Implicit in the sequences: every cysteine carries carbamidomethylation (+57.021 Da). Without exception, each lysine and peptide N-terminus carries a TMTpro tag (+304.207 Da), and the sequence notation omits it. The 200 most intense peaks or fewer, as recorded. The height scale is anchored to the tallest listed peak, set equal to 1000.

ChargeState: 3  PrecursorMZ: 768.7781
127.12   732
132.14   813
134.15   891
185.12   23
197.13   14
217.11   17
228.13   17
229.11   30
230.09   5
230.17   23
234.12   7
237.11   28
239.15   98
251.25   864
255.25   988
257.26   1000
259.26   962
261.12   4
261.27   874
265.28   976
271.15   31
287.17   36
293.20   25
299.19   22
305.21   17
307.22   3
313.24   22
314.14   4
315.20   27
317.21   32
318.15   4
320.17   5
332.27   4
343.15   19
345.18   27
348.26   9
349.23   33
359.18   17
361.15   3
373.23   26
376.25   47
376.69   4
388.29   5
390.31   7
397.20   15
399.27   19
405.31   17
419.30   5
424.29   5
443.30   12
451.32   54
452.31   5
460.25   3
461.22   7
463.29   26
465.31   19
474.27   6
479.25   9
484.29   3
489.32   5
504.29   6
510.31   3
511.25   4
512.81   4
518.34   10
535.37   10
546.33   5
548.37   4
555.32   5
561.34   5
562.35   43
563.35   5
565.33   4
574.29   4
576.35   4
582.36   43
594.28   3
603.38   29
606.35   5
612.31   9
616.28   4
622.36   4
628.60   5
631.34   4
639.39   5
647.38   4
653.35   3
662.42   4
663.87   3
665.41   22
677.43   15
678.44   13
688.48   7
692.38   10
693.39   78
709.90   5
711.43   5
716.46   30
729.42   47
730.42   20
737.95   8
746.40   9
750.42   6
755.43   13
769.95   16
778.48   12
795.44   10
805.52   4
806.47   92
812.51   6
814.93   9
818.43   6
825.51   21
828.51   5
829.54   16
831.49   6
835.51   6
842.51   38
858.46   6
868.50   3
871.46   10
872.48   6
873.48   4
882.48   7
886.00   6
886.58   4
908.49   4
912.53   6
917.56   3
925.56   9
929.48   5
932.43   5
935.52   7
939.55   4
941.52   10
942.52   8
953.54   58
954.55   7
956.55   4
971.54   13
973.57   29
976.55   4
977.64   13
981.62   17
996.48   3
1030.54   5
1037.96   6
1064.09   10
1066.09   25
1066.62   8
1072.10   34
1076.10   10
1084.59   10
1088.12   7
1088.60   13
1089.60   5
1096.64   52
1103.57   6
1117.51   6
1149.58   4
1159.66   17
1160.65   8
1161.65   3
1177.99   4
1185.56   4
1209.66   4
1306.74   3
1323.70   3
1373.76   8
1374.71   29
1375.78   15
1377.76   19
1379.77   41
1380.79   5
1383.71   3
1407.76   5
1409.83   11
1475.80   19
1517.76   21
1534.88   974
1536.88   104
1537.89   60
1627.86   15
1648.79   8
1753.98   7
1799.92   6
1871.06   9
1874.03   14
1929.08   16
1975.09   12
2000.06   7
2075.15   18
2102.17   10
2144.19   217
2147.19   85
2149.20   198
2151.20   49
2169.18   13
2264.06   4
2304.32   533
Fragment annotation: 451.32 -> y1+ | 825.51 -> y4+ | 981.62 -> y5+ | 1096.64 -> y6+ | 606.35 -> y7++ | 1374.71 -> y8+ | 1475.80 -> y9+ | 908.49 -> y12++ | 1929.08 -> y13+ | 376.25 -> b1+ | 603.38 -> b3+ | 716.46 -> b4+ | 829.54 -> b5+ | 1323.70 -> b9+ | 812.51 -> b5-NH3+ | 348.26 -> a1+ | 2304.32 -> p+ | 305.21 -> intact tag | 127.12 -> tag reporter | 132.14 -> tag reporter | 134.15 -> tag reporter
Best match: AINLITYDDRFNLK
Confidence: 90%
Modifications: only the fixed ones
Monoisotopic mass: 2303.3135 Da
Precursor error: -0.4 ppm
Explained intensity: 26%
Backbone bonds with an ion: 11 of 13
Protein: Probable ATP-dependent RNA helicase DDX6 (Ddx6, G3I5T3)
Location: 434-447
Residues whose order the peaks leave open: F11-L13

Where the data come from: Biological source: Cricetulus griseus. Protein digestion was performed with trypsin. Tandem mass spectra were obtained on timsTOF Pro.